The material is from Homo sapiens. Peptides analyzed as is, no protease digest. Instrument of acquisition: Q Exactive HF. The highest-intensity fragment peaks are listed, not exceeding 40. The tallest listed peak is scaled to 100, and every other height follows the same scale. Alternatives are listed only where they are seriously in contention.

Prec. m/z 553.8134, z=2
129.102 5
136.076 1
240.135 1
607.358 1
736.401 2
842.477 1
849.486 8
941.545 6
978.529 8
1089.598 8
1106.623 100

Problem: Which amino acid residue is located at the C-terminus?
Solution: Residue: phenylalanine (F).

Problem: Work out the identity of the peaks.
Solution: y5 at 607.358, y6 +E at 736.401, y7 +I at 849.486, y8 +E at 978.529, b7 at 842.477, b8 +V at 941.545, b2-H2O at 240.135, prec at 1106.623

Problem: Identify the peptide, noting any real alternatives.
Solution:
* KEIESRVVF, probability 99%

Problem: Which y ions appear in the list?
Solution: y5, y6, y7 and y8.

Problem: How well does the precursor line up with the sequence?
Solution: The error is -0.8 ppm, given a calculated m/z of 553.8139.

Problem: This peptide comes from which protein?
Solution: Protein phosphatase Slingshot homolog 2 (SSH2, Q76I76), residues 1236 to 1244.

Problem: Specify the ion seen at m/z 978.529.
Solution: Identity of m/z 978.529: y8 - the last 8 residues (EIESRVVF), charge 1+.